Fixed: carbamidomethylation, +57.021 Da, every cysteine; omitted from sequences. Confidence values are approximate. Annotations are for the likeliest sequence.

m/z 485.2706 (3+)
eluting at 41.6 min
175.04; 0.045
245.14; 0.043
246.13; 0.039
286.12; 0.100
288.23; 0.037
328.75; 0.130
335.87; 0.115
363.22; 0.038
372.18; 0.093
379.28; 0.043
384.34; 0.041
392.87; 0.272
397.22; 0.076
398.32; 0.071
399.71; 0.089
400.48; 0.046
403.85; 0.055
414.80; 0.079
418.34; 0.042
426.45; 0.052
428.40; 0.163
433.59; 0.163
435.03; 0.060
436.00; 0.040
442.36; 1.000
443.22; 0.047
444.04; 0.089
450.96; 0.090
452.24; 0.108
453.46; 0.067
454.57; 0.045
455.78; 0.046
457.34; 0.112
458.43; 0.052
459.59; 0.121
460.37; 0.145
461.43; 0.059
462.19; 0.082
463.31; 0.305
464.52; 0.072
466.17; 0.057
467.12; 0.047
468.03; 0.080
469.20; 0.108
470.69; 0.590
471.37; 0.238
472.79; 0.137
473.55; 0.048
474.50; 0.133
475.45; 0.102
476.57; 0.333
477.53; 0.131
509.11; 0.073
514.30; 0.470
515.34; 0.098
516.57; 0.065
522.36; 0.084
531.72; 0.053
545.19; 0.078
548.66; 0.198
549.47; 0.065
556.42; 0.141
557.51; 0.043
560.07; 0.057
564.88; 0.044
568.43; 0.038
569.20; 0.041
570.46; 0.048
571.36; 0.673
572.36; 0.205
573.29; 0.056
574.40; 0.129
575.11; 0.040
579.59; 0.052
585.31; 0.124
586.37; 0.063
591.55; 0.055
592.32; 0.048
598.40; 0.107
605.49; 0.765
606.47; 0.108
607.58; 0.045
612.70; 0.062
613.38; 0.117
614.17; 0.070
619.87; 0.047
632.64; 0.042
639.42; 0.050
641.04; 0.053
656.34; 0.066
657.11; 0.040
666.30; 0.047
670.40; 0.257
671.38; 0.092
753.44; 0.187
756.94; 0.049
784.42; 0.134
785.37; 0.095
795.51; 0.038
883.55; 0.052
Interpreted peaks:
* 175.04 = y1+ +R
* 288.23 = y2+ +L
* 571.36 = y5+ +GPE
* 670.40 = y6+ +V
* 335.87 = y6++
* 399.71 = y7++ +Q
* 585.31 = b5+
* 656.34 = b6+ +A
* 328.75 = b6++
* 784.42 = b7+ +Q
* 392.87 = b7++
* 883.55 = b8+ +V
* 442.36 = b8++
* 470.69 = y9++ or b9++
* 514.30 = y4+ or b4+
* 572.36 = y5+ isotope
* 586.37 = b5+ isotope
* 671.38 = y6+ isotope
Best match: DREIAAQVGPELR 99%
Calculated monoisotopic mass: 1452.7685 Da; Matched intensity: 37%; Precursor neutral mass: 1452.790 Da; Order not fixed by the main ion series: D1-A5, G9-E11

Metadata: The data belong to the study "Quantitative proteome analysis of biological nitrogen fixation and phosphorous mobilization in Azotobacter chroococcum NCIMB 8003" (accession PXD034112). Recorded for this sample: organism: Azotobacter chroococcum; strain: NCIMB 8003; material: cells. Proteolysis: trypsin. Note that the data were acquired on Orbitrap Fusion with CID fragmentation. Expect fragment mass errors of up to 0.5 m/z.